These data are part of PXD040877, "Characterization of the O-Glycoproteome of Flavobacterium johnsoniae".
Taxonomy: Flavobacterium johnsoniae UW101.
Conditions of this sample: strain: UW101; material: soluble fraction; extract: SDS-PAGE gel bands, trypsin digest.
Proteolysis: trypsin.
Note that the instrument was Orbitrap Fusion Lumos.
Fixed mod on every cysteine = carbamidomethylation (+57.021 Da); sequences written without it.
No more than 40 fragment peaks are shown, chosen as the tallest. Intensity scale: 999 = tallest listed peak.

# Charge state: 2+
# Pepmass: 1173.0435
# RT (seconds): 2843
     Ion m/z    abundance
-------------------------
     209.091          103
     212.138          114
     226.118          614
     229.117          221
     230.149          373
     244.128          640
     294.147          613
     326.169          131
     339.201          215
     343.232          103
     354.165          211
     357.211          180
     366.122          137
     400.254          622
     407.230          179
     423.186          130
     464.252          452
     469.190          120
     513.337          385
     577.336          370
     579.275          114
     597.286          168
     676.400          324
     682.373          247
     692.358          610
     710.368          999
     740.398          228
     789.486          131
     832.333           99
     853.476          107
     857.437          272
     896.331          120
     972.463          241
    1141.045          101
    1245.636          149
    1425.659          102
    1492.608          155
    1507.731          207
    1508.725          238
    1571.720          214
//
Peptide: [Gln->pyro-Glu]-QEIDKIFDM[Oxidation]DEELYLGLM[Oxidation]K - secure, 99%
Chemical formula: C104H161N21O36S2 | Theoretical neutral mass: 2344.0855 Da | Bonds covered: 12 of 18 | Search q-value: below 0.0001 | From protein: Histidine triad (HIT) protein (Fjoh_1591, A5FJJ9) | Position in protein: 44-62 | Species: Flavobacterium johnsoniae | Precursor neutral mass: 2344.072 Da
Peaks accounted for: y2 +M[Oxidation]K 294.147, y3 +L 407.230, y4 +G 464.252, y5 +L 577.336, y6 +Y 740.398, y7 +L 853.476, b3 +[Gln->pyro-Glu]-QEI 354.165, b4 +D 469.190, b5 +K 597.286, b6 +I 710.368, b7 +F 857.437, b8 +D 972.463, b12 1492.608, y2-CH4SO 230.149, y3-CH4SO 343.232, y4-CH4SO 400.254, y5-CH4SO 513.337, y6-CH4SO 676.400, y7-CH4SO 789.486, y13-CH4SO 1571.720, b5-H2O 579.275, b6-H2O 692.358, a3 326.169, a6 682.373, p-CH4SO++ 1141.045, int. ID 229.117, int. DK 244.128, int. IDK 357.211